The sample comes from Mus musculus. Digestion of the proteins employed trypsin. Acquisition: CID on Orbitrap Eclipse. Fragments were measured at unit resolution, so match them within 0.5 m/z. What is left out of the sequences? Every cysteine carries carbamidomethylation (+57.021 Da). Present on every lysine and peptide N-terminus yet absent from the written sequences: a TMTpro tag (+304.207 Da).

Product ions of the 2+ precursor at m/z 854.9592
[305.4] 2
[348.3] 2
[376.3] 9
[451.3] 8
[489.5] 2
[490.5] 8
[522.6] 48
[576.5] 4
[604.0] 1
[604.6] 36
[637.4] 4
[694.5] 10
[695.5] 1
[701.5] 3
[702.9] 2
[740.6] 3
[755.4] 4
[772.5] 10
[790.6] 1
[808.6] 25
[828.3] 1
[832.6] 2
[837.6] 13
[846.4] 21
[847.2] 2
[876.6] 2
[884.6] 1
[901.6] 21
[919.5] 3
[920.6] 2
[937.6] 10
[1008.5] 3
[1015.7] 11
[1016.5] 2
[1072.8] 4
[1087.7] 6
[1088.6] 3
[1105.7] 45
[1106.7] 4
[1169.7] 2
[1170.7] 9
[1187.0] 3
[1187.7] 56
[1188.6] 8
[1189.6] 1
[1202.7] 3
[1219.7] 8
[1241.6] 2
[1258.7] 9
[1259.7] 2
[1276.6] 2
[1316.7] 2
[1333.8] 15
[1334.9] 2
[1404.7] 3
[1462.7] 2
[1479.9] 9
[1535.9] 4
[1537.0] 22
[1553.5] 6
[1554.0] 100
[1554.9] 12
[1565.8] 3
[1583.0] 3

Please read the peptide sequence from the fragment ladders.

The precursor has m/z 854.9592 and charge 2+, which gives a neutral mass of 1707.904 Da.

y ladder, read from the C-terminal end, beginning with water plus a proton (19.018):
y1 451.3: +432.3 = K(+304.21)
y2 522.6: +71.3 = A
y3 637.4: +114.8 = D
y4 694.5: +57.1 = G
y5 808.6: +114.1 = N
y6 937.6: +129.0 = E
y8 1105.7: +168.1 = a gap, perhaps A + P
y9 1219.7: +114.0 = N
y10 1333.8: +114.1 = N
Beyond the last y ion, up to the whole peptide (MH+): 375.1 = A with the terminal +304.21

b ions read from the N-terminal end; the starting point is a proton (1.007):
b1 376.3: +375.3 = A with the terminal +304.21
b2 490.5: +114.2 = N
b3 604.6: +114.1 = N
b4 701.5: +96.9 = P
b5 772.5: +71.0 = A
b6 901.6: +129.1 = E
b7 1015.7: +114.1 = N
b8 1072.8: +57.1 = G
b9 1187.7: +114.9 = D
b10 1258.7: +71.0 = A
From the final b ion to the full peptide (MH+, water subtracted): 432.2 = K(+304.21)

ANNPAENGDAK, calculated mass 1707.904 Da, is the peptide that was matched.

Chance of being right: 99%
Peak labels: b1 = 376.3, y1 = 451.3, b2 = 490.5, y2 = 522.6, a3 = 576.5, b3 = 604.6, y3 = 637.4, y4 = 694.5, y4 M+1 = 695.5, b4 = 701.5, b5-NH3 = 755.4, b5 = 772.5, y5-H2O = 790.6, y5 = 808.6, prec-H2O++ = 846.4, b6-NH3 = 884.6, b6 = 901.6, y6-H2O = 919.5, y6 = 937.6, b7 = 1015.7, b7 M+1 = 1016.5, b8 = 1072.8, y8-H2O = 1087.7, y8 = 1105.7, y8 M+1 = 1106.7, b9-H2O = 1169.7, b9-NH3 = 1170.7, b9 = 1187.7, b9 M+1 = 1188.6, y9-NH3 = 1202.7, y9 = 1219.7, b10 = 1258.7, b10 M+1 = 1259.7, y10-NH3 = 1316.7, y10 = 1333.8, y10 M+1 = 1334.9